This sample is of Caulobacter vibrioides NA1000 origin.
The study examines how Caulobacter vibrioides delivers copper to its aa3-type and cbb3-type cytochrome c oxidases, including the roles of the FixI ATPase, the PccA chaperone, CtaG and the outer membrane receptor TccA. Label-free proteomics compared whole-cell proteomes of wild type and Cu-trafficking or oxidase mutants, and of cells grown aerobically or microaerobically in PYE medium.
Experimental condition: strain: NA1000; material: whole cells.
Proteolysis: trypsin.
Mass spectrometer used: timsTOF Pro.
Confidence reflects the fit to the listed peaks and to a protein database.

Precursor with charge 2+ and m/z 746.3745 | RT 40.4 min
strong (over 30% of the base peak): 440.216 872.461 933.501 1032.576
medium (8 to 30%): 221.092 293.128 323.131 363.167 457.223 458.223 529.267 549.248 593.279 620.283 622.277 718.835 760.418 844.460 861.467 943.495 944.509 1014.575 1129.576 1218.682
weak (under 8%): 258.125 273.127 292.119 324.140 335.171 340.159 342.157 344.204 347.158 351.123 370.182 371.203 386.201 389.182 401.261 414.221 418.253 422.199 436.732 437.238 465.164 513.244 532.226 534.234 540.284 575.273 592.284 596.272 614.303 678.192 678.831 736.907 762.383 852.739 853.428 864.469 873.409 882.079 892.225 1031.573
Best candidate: YGAAWAPFVADAPR
ID confidence: high, 90%
Mods: none
Chemical formula: C71H98N18O18
Calculated monoisotopic mass: 1490.7306 Da
Error: +2.5 ppm
Explained intensity: 28%
Bonds covered: 5 of 13
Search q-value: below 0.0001
Protein match: DUF2855 domain-containing protein (CCNA_03186, A0A0H3CCH5)
Organism: Caulobacter vibrioides
Precursor neutral mass: 1490.734 Da
Order not shown by the fragments: Y1-G2, P7-V9, A10-R14
Fragment assignments:
y5: 529.267
y8: 872.461
y8^2: 436.732
y9: 943.495
y10: 1129.576
b2: 221.092
b4: 363.167
b5: 549.248
b6: 620.283
a4: 335.171
a6: 592.284
Apparently also in the isolation window: EAASVVATTLEEIR (2+), giving b5 458.223, y6 760.418, y7 861.467, y9 1031.573